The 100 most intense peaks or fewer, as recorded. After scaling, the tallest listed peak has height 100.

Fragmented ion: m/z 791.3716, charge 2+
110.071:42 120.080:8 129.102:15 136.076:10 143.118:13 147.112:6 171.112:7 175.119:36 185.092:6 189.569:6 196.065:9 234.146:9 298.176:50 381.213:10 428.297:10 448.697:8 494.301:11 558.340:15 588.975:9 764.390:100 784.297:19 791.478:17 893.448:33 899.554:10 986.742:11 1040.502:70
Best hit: VAM[Oxidation]SHFEPSEYIR
ID confidence: 90%
Elemental formula: C70H104N18O22S
Calculated monoisotopic mass: 1580.7293 Da
Precursor error: -0.4 ppm
Backbone bonds with an ion: 5 of 12
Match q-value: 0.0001
Protein match: Aconitate hydratase, mitochondrial (Aco2, Q99KI0)
Taxon: Mus musculus
Precursor neutral mass: 1580.729 Da
Residues whose order the peaks leave open: V1-A2, M3-H5, P8-I12
Peak labels: {"764.390": "y6", "1040.502": "y8", "110.071": "Imm-H", "175.119": "y1", "893.448": "y7", "143.118": "a2", "136.076": "Imm-Y", "120.080": "Imm-F", "171.112": "b2", "185.092": "internal PS"}

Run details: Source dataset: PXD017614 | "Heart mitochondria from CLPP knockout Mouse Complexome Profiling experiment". Species sampled: Mus musculus. Experimental condition: material: heart mitochondria; extract: digitonin, BN-PAGE gel slices. The proteins were cleaved with trypsin. Instrument | Q Exactive. Fragment m/z values are singly charged equivalents where a charge could be assigned, and as recorded otherwise.